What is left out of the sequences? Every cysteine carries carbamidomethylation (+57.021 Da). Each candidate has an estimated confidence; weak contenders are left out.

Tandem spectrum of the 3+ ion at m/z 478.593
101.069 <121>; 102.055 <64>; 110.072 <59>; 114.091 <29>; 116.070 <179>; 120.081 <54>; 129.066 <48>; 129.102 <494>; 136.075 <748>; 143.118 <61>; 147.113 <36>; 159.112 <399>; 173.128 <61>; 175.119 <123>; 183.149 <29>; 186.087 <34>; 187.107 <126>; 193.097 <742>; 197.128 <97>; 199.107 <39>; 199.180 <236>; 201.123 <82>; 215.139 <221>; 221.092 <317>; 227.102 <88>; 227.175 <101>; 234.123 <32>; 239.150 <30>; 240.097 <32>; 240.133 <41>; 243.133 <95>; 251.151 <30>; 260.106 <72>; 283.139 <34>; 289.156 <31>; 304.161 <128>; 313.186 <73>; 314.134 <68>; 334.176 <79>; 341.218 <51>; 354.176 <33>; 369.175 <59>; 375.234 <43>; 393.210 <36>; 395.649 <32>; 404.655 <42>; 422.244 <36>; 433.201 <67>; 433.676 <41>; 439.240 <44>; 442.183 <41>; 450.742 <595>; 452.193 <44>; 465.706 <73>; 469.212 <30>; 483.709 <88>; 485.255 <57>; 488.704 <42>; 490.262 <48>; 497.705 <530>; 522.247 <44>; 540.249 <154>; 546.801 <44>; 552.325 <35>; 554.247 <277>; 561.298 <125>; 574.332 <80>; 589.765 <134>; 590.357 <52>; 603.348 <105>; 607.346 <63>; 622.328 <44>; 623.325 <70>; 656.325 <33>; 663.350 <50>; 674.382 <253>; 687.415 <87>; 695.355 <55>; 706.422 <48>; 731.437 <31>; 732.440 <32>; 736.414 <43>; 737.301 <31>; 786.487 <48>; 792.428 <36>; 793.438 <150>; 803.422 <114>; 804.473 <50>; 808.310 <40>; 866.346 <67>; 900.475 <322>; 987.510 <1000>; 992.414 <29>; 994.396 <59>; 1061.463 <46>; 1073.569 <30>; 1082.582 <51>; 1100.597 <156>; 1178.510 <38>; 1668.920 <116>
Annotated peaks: y(1) +R (175.119); y(2) +E (304.161); y(3) +E (433.201); y(4) +K (561.298); y(5) +L (674.382); y(6) +E (803.422); y(7) +P (900.475); y(7)++ (450.742); y(8) +S (987.510); y(9) +I (1100.597); y(10)++ +L (607.346); b(2) +GY (221.092); b(3) +L (334.176); y(6)-H2O++ (393.210); y(8)-H2O++ (485.255); y(9)-H2O (1082.582); a(2) (193.097); int(IS-CO) (173.128); int(PE-CO) (199.107); int(LI-CO) (199.180); int(IS) (201.123); int(EL-CO) (215.139); int(PE) (227.102); int(LI) (227.175); int(EL) (243.133); int(SPE) (314.134); imm(E) (102.055); imm(Y) (136.075)
Top hit: GYLISPELKEER
ID confidence: 99%
Modified residues: none
Molecular formula: C64H104N16O21
Share of listed intensity explained: 52%
Cleavages seen: 10 of 11
Observed mass: 1432.757 Da

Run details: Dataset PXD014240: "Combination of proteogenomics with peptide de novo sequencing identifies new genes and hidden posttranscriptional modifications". The sample originates from Sordaria macrospora. Protease: trypsin.